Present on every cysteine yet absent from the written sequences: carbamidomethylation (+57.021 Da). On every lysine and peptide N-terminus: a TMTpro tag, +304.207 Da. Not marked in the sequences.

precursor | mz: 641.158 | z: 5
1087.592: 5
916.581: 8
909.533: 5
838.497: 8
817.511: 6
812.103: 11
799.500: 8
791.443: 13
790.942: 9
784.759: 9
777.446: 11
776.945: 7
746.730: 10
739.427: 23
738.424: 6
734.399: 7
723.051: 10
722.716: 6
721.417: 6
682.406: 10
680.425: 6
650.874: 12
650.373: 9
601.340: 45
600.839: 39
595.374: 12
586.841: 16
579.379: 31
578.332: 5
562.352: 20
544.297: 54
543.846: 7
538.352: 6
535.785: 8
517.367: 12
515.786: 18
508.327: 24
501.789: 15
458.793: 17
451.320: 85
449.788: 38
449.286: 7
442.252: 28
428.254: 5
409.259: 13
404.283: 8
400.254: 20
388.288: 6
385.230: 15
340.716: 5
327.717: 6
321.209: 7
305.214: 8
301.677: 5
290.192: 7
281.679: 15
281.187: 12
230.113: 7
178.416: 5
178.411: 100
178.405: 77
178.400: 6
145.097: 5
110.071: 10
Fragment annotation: 110.07: imm. H; 281.68: y2-NH3²⁺; 290.19: y2²⁺; 305.21: cleaved tag; 327.72: b3²⁺; 340.72: y3²⁺; 385.23: b4²⁺; 404.28: b1; 442.25: b5²⁺; 451.32: y1; 515.79: b6²⁺; 517.37: b2; 535.79: b7-NH3²⁺; 544.30: b7²⁺; 562.35: y2-NH3; 579.38: y2; 600.84: b8²⁺; 601.34: b8²⁺+i; 650.37: b9²⁺; 650.87: b9²⁺+i; 680.43: y3; 722.72: b17³⁺; 723.05: b17³⁺+i; 734.40: b11²⁺; 790.94: b12²⁺; 791.44: b12²⁺+i; 1087.59: b7
Suggested sequence: VIHDNFGIVE(-18.01)GLM(+15.99)TTVHAITATQK
Confidence: 80%
Other contenders: none in contention

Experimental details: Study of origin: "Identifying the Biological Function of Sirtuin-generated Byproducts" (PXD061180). Sample source (organism): Homo sapiens. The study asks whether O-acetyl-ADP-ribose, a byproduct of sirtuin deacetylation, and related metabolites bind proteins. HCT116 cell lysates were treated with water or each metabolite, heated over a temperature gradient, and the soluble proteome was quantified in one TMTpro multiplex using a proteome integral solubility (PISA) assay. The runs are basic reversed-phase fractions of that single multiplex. Sample conditions: strain: HCT116; material: cell lysate; extract: soluble fraction after 48-58 °C heat gradient; multiplexed treatments: water control, O-acetyl-ADP-ribose, ADP-ribose, nicotinamide, NAD, AMP (1 mM each). Digest: trypsin. Instrument used: Orbitrap Fusion Lumos. Fragmentation used: HCD.